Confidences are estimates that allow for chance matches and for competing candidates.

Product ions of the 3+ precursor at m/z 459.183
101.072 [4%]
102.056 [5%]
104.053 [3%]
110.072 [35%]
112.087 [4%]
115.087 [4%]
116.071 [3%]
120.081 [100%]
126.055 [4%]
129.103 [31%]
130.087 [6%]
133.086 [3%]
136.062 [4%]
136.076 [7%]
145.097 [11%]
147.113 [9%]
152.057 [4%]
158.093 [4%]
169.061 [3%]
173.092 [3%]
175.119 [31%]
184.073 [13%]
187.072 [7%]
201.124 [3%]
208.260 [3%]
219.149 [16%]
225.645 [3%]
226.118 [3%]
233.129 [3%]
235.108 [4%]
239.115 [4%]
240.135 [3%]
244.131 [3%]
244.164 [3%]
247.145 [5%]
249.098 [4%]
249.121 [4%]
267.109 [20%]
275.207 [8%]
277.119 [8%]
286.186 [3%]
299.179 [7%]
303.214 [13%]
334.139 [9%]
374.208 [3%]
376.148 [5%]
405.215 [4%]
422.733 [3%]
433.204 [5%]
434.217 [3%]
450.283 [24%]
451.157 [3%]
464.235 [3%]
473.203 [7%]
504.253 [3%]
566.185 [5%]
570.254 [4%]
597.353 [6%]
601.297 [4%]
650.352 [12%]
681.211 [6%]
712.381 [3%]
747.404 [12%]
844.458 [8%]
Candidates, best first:
1. HES[+79.9663]DDDFFKR, probability 99%
Monoisotopic mass: 1374.5242 Da | Cleavages seen: 6 of 9 | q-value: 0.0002 | Protein: Sister chromatid separation protein (NCU09319, V5IPR1) | Location: 186-195 | Measured neutral mass: 1374.527 Da | Order taken from the database: H1-E2, S3-D5
Peak identities: 102.056 imm E; 110.072 imm H; 112.087 imm R-NH3; 120.081 imm F; 158.093 y1-NH3; 175.119 y1; 225.645 y3++; 239.115 a2; 249.098 b2-H2O; 267.109 b2; 286.186 y2-NH3; 299.179 y4++; 303.214 y2; 450.283 y3; 451.157 b4-H3PO4; 566.185 b5-H3PO4; 597.353 y4; 681.211 b6-H3PO4; 712.381 y5

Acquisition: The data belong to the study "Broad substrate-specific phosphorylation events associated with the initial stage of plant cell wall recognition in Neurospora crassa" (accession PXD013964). The sample was prepared from Neurospora crassa. Conditions of this sample: strain: FGSC 2489; genotype: wild type; medium: Vogel's salts, pre-grown on 2% sucrose; treatment: D-galacturonic acid + L-rhamnose; dose: 1 mM each; time: 2 minute; extract: IMAC phosphopeptide enrichment. Proteolysis was carried out with trypsin. Instrument for these spectra: Q Exactive.